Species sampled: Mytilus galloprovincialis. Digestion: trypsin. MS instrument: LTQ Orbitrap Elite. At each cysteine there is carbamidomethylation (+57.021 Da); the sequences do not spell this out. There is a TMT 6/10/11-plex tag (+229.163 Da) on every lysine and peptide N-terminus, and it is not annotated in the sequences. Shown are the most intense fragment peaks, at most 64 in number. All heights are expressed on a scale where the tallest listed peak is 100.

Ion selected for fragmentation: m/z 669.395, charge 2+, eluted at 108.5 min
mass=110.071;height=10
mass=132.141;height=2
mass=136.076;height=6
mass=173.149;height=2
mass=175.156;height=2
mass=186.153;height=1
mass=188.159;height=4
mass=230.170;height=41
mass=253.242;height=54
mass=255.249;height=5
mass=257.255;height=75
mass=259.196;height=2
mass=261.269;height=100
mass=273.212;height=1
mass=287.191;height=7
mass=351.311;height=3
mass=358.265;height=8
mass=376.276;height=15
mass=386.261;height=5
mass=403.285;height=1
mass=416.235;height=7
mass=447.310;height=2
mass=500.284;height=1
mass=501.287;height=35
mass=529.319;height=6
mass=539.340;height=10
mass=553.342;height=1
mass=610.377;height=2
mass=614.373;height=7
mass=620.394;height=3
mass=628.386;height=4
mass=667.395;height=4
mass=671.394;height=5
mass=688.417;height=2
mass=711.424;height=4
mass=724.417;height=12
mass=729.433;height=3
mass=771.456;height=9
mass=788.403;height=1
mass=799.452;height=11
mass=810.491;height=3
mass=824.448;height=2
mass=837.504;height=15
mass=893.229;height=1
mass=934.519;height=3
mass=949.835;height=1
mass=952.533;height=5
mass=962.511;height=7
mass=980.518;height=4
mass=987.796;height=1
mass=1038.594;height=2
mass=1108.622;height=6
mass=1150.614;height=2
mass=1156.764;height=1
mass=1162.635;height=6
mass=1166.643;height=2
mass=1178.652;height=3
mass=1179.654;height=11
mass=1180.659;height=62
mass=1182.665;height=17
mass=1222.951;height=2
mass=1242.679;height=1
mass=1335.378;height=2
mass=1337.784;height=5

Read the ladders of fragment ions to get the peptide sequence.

The precursor at m/z 669.395, charge 2+, has a neutral mass of 1336.775 Da.

y ladder, read from the C-terminal end, beginning with water plus a proton (19.018):
y1 376.276: +357.258 = K(+229.16)
y2 539.340: +163.064 = Y
y3 667.395: +128.055 = Q
y4 724.417: +57.022 = G
y5 837.504: +113.087 = L/I
y6 952.533: +115.029 = D
From the last y ion up to MH+: 385.25 = possibly R, or G + V, after taking off the terminal +229.16 (order not shown)

Here is the b series, read from the N-terminus and starting from a proton (1.007):
b1 287.191: +286.184 = G with the terminal +229.16
b2 386.261: +99.070 = V
b3 501.287: +115.026 = D
b4 614.373: +113.086 = L/I
b5 671.394: +57.021 = G
b6 799.452: +128.058 = Q
b7 962.511: +163.059 = Y
Delta (MH+ - H2O - last b): 357.26 = K(+229.16)

The match is GVDLGQYK (calculated mass 1336.776 Da). Telling L from I takes more than these masses.

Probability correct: 99%
Marked peaks:
* 230.170 = whole tag
* 501.287 = b3
* 376.276 = y1
* 837.504 = y5
* 724.417 = y4
* 799.452 = b6
* 539.340 = y2
* 771.456 = a6
* 358.265 = a2
* 614.373 = b4
* 962.511 = b7
* 287.191 = b1
* 136.076 = immonium Y
* 1337.784 = prec
* 671.394 = b5
* 386.261 = b2
* 952.533 = y6
* 667.395 = y3
* 934.519 = y6-H2O
* 259.196 = a1